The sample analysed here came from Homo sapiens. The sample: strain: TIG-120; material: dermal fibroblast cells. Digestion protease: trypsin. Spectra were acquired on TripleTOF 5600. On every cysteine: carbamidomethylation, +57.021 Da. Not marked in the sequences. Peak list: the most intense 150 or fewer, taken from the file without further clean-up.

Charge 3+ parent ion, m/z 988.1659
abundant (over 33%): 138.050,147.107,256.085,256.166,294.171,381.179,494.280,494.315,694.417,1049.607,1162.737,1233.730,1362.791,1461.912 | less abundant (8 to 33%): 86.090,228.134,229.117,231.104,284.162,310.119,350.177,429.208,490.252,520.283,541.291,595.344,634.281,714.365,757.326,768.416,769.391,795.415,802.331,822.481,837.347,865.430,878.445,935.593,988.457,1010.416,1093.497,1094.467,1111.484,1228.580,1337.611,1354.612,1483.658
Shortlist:
1. ENDEEKGPETVGSEVEALNLQVTSLFK (0.60)
Fragment assignments:
595.344 y5
634.281 b12-H2O 2+
694.417 y6
802.331 b7
822.481 y7
1010.416 b9-H2O
1049.607 y9
1233.730 y11
1362.791 y12